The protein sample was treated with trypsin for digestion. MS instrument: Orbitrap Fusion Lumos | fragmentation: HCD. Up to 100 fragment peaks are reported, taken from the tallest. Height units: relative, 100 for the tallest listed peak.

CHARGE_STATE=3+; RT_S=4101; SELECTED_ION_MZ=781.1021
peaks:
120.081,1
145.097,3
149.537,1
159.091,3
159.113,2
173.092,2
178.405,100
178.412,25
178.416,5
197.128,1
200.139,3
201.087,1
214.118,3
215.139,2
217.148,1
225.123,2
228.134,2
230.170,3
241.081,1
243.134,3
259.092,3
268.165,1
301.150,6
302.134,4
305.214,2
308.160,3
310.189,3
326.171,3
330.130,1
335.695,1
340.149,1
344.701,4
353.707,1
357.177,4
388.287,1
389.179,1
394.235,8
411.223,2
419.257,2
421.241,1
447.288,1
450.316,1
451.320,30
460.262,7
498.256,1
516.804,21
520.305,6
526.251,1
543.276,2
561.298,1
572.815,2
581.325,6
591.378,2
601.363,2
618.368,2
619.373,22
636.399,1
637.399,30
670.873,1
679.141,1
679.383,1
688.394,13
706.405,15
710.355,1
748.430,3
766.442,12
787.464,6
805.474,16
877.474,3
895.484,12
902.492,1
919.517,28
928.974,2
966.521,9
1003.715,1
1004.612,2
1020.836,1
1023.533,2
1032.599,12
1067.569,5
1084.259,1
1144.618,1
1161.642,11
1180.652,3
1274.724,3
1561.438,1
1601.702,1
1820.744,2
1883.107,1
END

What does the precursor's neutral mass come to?
Neutral mass = 3 × (m/z − 1.00728) = 2340.284 Da.

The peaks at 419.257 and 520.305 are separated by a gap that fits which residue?
The match is threonine (T): gap 101.048, residue mass 101.048.

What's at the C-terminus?
It is lysine (K).

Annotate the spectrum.
  451.320 y1 +K[TMTpro]
  637.399 y2 +W
  766.442 y3 +E
  895.484 y4 +E
  966.521 y5 +A
  1067.569 y6 +T
  1180.652 y7 +L
  419.257 b1 +[TMTpro]-N
  520.305 b2 +T
  619.373 b3 +V
  706.405 b4 +S
  805.474 b5 +V
  919.517 b6 +N
  1032.599 b7 +L
  1161.642 b8 +E
  1274.724 b9 +L
  748.430 y3-H2O
  877.474 y4-H2O
  601.363 b3-H2O
  688.394 b4-H2O
  787.464 b5-H2O
  902.492 b6-NH3
  1144.618 b8-NH3
  591.378 a3
  1004.612 a7
  145.097 TA-CO internal
  173.092 TA internal
  197.128 LT-H2O internal
  200.139 NL-CO internal
  201.087 AE internal
  214.118 VN internal
  215.139 LT internal
  225.123 LE-H2O internal
  228.134 NL internal
  241.081 EE-H2O internal
  243.134 LE internal
  259.092 EE internal
  301.150 SVN internal
  302.134 TAE internal
  330.130 AEE internal
  357.177 NLE internal
  159.091 imm. W
  305.214 cleaved tag

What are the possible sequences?
1) [TMTpro]-NTVSVNLELTAEEWK[TMTpro]	99%